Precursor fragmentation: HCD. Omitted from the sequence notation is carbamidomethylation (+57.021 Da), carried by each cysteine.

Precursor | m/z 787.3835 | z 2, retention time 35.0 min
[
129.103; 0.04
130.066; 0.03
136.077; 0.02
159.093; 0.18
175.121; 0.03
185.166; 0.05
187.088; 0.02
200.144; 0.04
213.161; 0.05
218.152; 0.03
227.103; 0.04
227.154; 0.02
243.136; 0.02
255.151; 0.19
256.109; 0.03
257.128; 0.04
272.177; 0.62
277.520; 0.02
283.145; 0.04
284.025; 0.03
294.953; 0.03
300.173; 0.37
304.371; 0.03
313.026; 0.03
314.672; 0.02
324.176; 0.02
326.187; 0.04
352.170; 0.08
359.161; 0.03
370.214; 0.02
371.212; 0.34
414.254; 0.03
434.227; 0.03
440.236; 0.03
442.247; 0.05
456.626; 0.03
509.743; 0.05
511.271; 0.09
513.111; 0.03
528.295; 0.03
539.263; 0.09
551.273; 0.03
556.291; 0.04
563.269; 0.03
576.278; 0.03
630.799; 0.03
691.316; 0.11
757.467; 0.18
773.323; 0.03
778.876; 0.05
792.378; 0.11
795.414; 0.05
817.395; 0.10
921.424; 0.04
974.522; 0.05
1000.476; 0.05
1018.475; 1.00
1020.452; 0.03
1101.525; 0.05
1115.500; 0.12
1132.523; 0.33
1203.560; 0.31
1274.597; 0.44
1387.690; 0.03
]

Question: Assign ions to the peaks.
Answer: 218.152 = y2 +AK, 434.227 = y4 +SE, 563.269 = y5 +E, 792.378 = y7 +TQ, 921.424 = y8 +E, 1018.475 = y9 +P, 509.743 = y9^2, 1132.523 = y10 +N, 1203.560 = y11 +A, 1274.597 = y12 +A, 1387.690 = y13 +L, 300.173 = b2 +WL, 371.212 = b3 +A, 442.247 = b4 +A, 556.291 = b5 +N, 129.103 = y1-H2O, 1000.476 = y9-H2O, 1115.500 = y10-NH3, 539.263 = b5-NH3, 272.177 = a2, 414.254 = a4, 528.295 = a5, 778.876 = parent-NH3^2, 227.103 = PE internal, 257.128 = AAN internal, 359.161 = ETQ internal, 370.214 = LAAN internal, 159.093 = imm W

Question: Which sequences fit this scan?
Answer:
1) WLAANPETQESEAK	0.99

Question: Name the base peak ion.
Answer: The ion y9 accounts for m/z 1018.475: the last 9 residues (PETQESEAK), charge 1+.

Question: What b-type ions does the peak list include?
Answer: b2, b3, b4 and b5.